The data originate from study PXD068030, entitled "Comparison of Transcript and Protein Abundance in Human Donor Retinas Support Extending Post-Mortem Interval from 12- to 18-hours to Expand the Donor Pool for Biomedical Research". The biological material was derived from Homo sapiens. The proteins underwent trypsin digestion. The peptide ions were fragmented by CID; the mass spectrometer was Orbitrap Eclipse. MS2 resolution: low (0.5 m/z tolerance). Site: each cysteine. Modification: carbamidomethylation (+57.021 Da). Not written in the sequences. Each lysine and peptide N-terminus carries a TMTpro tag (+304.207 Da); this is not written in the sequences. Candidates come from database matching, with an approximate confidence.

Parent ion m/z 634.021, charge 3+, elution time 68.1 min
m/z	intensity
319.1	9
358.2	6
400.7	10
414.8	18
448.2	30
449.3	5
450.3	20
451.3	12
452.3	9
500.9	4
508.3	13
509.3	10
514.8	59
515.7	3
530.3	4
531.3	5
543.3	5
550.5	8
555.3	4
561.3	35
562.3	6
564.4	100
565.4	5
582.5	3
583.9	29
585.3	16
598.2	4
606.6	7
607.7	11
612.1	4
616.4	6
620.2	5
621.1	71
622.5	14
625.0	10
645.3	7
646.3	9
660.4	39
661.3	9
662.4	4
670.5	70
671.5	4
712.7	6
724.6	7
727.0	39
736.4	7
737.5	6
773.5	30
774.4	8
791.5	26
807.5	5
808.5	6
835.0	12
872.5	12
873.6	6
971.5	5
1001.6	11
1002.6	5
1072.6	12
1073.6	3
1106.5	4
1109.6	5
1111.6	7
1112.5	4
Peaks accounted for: y3 319.1; y4 448.2; y5 561.3; y6 660.4; y7 773.5; y8 872.5; y9 1001.6; y10 1072.6; b4++ 358.2; b5++ 414.8; b6++ 450.3; b7++ 514.8; b8++ 564.4; b9++ 621.1; b10++ 670.5; b11++ 727.0; b12++ 791.5; b13++ 835.0; b8-H2O 1109.6; b8-H2O++ 555.3; y4 isotope 449.3; y5 isotope 562.3; y6 isotope 661.3; y7 isotope 774.4; y8 isotope 873.6; y9 isotope 1002.6; y10 isotope 1073.6
Shortlist:
- THDGLAEVLVLESGR (prob. 99%)
Mods: only the fixed ones
Elemental formula: C76[13C]7H139N21[15N]2O27
Monoisotopic mass: 1899.0386 Da
Matched intensity: 70%
Cleavages seen: 10 of 14
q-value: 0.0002
Source protein: APC membrane recruitment protein 2 (AMER2, Q8N7J2)
Protein's organism: Homo sapiens
Precursor neutral mass: 1899.041 Da